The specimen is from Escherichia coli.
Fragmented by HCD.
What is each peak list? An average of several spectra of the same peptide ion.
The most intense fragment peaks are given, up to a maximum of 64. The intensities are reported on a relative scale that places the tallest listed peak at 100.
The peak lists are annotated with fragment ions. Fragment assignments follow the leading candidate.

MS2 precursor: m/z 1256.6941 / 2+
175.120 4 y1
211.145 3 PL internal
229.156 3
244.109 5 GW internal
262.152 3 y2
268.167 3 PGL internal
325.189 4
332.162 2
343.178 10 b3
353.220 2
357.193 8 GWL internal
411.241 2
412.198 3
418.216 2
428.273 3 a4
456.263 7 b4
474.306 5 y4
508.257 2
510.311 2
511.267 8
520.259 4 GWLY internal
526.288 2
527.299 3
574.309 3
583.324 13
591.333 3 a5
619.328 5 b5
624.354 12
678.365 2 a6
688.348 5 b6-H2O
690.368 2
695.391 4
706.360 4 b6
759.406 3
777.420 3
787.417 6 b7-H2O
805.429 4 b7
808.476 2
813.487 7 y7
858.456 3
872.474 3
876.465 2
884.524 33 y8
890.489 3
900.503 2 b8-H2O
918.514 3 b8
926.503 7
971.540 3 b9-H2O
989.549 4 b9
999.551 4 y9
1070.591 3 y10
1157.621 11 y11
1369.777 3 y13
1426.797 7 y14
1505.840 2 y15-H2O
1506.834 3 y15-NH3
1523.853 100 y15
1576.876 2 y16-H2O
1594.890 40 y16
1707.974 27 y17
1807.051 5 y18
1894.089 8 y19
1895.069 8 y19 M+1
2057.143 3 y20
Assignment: VGWLYSVIAPGLVSADAPLELVSR
Assignment confidence: 0.99
Alternatives: none found
PTMs: none | Chemical formula: C117H186N28O33 | Monoisotopic mass: 2511.3737 Da | Matched intensity: 79% | Order not shown by the fragments: V1-W3, L12-V13, P18-E20, L21-V22